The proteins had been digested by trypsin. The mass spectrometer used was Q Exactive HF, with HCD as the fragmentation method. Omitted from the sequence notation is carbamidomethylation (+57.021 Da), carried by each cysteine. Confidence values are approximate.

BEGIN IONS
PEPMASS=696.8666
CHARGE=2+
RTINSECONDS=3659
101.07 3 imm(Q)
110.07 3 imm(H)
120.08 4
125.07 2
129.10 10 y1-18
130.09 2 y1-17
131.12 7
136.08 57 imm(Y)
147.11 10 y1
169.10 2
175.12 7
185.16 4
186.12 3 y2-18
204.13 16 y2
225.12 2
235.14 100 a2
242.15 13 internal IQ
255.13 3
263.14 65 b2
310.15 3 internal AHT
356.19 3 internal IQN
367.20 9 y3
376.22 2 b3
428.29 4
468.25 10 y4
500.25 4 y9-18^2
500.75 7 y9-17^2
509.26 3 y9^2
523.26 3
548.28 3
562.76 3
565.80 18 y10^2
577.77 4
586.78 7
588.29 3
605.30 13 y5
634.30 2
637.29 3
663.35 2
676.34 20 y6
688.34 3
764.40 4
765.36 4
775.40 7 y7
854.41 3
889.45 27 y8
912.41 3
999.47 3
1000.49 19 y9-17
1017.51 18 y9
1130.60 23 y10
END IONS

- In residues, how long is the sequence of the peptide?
  Residues: 12.

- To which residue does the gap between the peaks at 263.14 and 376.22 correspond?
  Observed difference: 113.08. Matching residue: leucine or isoleucine (L/I). Residue mass: 113.08.

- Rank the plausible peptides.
  1. YVIQNVAHTYGK - very strong, 99%